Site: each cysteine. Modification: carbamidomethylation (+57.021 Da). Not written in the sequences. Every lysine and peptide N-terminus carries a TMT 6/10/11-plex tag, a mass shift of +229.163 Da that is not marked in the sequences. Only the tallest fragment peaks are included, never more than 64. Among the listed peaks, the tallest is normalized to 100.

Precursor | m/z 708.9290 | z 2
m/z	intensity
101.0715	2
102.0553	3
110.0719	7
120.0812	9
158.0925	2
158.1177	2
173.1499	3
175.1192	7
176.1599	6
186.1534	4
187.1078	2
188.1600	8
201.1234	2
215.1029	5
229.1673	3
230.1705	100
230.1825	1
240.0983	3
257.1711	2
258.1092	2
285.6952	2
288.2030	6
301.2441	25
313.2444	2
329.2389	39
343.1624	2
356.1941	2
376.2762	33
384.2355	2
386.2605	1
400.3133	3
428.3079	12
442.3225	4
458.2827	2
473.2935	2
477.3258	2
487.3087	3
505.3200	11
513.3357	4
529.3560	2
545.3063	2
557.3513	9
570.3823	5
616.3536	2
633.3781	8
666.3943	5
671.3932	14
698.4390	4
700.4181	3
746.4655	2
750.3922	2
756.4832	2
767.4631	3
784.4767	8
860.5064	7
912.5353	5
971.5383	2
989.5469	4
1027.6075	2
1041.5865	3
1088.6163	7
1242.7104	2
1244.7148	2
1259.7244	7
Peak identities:
y1+ 376.2762
y2+ 505.3200
y3+ 633.3781
y4+ 746.4655
y5+ 860.5064
y6+ 989.5469
y7+ 1088.6163
b1+ 329.2389
b2+ 428.3079
b3+ 557.3513
b4+ 671.3932
b5+ 784.4767
b6+ 912.5353
b7+ 1041.5865
y2-H2O+ 487.3087
y3-NH3+ 616.3536
y6-H2O+ 971.5383
a1+ 301.2441
a2+ 400.3133
a3+ 529.3560
a5+ 756.4832
precursor-NH3++ 700.4181
int QE-H2O 240.0983
int QE 258.1092
int VEN 343.1624
int NLQ 356.1941
Imm-Q 101.0715
Imm-E 102.0553
tag ion 230.1705
Suggested sequence: VVENLQEK [0.99]
Mods: only the fixed ones; Formula: C57[13C]8H111N13[15N]2O19; Mass error: +3.2 ppm; Share of listed intensity explained: 72%; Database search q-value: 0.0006; From protein: Junctional cadherin 5-associated protein (Jcad, Q5DTX6)

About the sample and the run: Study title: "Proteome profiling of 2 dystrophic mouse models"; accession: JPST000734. organism=Mus musculus. Muscle cryosections lysed in SDS, filter-aided digestion with trypsin, TMT10plex labelling, IPG-IEF pH 3.7-4.9 peptide fractionation; nanoLC C18 with DMSO/formic acid gradient, Q Exactive data-dependent top-5 HCD. Experimental condition: strain: C57BL/6 background; material: tibialis anterior muscle; health: mixed: healthy and Duchenne muscular dystrophy models; time: 80 weeks of age; multiplexed genotypes: wild type, mdx, mdx52 (3 mice each); fraction: IEF fraction 56. The protease here was trypsin. These are HCD spectra acquired on Q Exactive.